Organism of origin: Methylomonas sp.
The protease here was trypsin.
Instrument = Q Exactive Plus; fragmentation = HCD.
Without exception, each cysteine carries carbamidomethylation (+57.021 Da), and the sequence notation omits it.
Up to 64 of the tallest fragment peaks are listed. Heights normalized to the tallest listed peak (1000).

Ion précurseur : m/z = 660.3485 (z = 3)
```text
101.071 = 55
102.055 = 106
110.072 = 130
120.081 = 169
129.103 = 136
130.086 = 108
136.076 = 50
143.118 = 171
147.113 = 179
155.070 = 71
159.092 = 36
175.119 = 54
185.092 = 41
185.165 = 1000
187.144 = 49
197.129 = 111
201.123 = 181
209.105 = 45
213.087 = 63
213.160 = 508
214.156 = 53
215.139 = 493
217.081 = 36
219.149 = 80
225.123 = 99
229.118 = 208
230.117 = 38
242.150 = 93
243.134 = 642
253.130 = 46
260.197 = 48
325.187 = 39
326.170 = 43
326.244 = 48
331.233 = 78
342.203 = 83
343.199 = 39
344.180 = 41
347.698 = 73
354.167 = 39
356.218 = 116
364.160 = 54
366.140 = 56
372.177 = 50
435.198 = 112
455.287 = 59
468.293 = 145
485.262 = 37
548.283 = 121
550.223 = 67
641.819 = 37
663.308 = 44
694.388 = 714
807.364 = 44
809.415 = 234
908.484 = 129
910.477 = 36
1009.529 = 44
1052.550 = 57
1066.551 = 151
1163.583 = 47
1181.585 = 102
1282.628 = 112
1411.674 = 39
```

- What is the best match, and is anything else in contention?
  - LVIELETN[Deamidated]GTVDPEHAIK (confident, 99%)

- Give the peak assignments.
  immonium E = 102.055, immonium H = 110.072, y1-H2O = 129.103, y1-NH3 = 130.086, y1 = 147.113, int DP-CO = 185.092, a2 = 185.165, int TV = 201.123, int HA = 209.105, int DP = 213.087, b2 = 213.160, int IE-CO = 215.139, int TN[Deamidated] = 217.081, int IE-H2O = 225.123, int IE = 243.134, y2 = 260.197, int LET-H2O = 326.170, b3 = 326.244, y3 = 331.233, int VIE = 342.203, int LET = 344.180, y6^2 = 347.698, int ELE-H2O = 354.167, int IEL = 356.218, int PEH = 364.160, int ELE = 372.177, int PEHA = 435.198, b4 = 455.287, y4 = 468.293, int IELE = 485.262, int PEHAI = 548.283, y12^2 = 641.819, y6 = 694.388, y7 = 809.415, y8 = 908.484, y9 = 1009.529, y10 = 1066.551, y11 = 1181.585, y12 = 1282.628, y13 = 1411.674

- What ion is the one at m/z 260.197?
  Ion: y2. m/z: 260.197. Corresponds to the last 2 residues (IK), charge 1+.

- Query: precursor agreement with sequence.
  Referenced to the computed m/z of 660.3492, the error is -1.1 ppm.

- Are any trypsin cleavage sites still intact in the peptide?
  There are none.